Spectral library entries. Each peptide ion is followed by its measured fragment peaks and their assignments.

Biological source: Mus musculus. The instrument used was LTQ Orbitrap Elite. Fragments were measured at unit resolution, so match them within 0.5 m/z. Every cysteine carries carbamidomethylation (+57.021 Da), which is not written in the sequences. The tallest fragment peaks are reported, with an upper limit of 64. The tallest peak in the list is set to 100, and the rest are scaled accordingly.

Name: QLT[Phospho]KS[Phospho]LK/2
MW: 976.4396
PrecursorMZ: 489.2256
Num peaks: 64
147.07 6 y1
242.24 11 b2 or y2-H2O
243.16 4
260.22 71 y2
261.35 9
337.21 11
358.38 4
360.21 5
361.14 4
362.11 4
367.08 6
372.77 5
374.18 5
375.34 5
376.26 11 y6-H3PO4(2+)
381.37 5
398.05 4
402.21 5
406.23 5 b3-NH3
407.30 8
408.21 20
409.25 7
410.24 5
413.39 5
414.33 5
416.28 12 b6(2+) or y6-H2O(2+)
417.27 10
418.35 7
419.09 5
420.14 4
421.50 4
422.67 18
424.23 8
425.33 32 y6(2+)
426.56 7
427.30 6 y3
428.27 4
429.43 6
430.37 11
431.43 54
445.19 10
446.16 7
447.12 7
448.27 6
449.30 15
450.05 8
474.30 6
475.26 5
476.93 6
477.80 13
479.39 27
480.36 79 precursor-H2O(2+)
482.33 6
506.32 5
511.23 5
543.29 7
607.34 4
620.28 42 b5-H3PO4
621.27 11 b5-H3PO4+i
718.18 100 b5
719.18 31 b5+i
733.31 6 b6-H3PO4
831.35 11 b6
832.27 4
Match probability: 95%